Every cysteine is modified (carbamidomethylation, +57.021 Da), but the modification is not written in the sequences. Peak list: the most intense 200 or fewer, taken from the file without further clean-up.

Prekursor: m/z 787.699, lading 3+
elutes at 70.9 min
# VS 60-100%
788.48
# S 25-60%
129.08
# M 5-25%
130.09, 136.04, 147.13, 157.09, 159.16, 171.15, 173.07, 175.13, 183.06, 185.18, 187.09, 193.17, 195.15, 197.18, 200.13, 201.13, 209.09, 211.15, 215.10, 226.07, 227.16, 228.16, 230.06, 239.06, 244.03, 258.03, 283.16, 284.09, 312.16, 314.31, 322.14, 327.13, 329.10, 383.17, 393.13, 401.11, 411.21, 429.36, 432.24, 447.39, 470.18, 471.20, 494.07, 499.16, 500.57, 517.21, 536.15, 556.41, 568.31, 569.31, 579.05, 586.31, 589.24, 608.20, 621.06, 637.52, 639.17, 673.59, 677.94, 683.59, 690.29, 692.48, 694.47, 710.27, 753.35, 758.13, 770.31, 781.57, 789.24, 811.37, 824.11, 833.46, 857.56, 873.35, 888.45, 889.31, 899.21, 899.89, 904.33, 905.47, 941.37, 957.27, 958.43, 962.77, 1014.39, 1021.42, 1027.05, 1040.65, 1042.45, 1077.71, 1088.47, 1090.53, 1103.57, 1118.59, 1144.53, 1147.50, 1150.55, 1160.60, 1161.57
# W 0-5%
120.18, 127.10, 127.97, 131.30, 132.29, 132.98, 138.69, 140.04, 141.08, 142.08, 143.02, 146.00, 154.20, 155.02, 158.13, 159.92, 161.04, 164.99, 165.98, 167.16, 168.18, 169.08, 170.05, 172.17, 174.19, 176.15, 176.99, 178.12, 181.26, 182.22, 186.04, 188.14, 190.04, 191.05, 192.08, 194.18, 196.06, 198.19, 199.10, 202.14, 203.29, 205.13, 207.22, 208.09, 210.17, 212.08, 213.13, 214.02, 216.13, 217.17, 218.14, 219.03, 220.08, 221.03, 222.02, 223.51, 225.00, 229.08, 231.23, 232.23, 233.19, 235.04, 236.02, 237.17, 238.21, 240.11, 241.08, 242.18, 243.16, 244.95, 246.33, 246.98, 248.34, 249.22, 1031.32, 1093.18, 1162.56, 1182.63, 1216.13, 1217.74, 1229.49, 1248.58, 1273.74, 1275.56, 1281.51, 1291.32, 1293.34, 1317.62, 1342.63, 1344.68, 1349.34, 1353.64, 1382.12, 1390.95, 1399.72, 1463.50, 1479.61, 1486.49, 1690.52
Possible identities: {"QGDPLDTETMIGAQASNDQLEK": 0.90}
Modified residues: none
Matched intensity: 14%
Measured neutral mass: 2360.075 Da
Annotated peaks: 129.08: y1-H2O, 138.69: y2++, 147.13: y1, 168.18: b2-H2O, 169.08: b2-NH3, 195.15: y3++, 517.21: y4, 608.20: b6-H2O, 637.52: y12++, 710.27: b7-NH3, 753.35: y14++, 833.46: y7, 904.33: y8, 905.47: y8 isotope, 957.27: b9, 1031.32: y19++, 1103.57: y10, 1160.60: y11, 1161.57: y11 isotope, 1273.74: y12

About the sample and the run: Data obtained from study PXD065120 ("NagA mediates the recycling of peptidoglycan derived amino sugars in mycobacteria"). The sample was prepared from Mycolicibacterium smegmatis. Experimental condition: material: whole cells; medium: Middlebrook 7H9; time: mid-exponential phase (OD600 0.8); genotype: nagA deletion mutant. The sample was digested using trypsin. Data acquired on Orbitrap Fusion. Fragment m/z values are accurate only to about 0.5.